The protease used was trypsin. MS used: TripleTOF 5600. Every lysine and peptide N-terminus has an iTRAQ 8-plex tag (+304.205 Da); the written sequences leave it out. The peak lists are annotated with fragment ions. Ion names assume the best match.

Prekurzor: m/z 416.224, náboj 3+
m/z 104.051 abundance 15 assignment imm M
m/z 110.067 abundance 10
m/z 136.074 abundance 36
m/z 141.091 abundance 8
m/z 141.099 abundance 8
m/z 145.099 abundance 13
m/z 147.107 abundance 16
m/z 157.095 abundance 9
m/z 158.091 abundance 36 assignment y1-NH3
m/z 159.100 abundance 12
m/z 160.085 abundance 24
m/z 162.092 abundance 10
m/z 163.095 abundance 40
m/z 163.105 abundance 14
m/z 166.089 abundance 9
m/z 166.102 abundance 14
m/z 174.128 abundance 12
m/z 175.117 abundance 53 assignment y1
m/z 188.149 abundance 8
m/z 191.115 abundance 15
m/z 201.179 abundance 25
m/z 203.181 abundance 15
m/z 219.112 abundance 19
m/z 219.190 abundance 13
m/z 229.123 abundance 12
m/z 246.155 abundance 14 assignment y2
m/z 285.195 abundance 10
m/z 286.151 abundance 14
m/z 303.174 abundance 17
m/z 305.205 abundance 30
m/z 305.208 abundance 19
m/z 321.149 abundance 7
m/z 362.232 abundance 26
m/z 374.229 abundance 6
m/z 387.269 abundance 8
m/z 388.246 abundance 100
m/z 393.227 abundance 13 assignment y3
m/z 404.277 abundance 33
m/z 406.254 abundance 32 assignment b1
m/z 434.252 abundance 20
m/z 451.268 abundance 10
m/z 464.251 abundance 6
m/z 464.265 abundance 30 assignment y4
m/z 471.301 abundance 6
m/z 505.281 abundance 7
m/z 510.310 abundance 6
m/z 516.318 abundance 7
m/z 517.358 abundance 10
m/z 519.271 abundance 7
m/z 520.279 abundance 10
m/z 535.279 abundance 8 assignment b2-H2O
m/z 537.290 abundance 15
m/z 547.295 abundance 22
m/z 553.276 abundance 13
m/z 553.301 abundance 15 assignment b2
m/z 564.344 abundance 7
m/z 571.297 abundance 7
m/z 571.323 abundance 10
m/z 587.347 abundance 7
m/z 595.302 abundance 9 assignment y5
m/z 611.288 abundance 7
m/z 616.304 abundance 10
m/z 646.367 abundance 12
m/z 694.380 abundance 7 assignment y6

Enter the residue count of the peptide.
Number of residues: 8.

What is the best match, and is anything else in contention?
TM[Oxidation]VMAFAR
Estimated confidence: 99%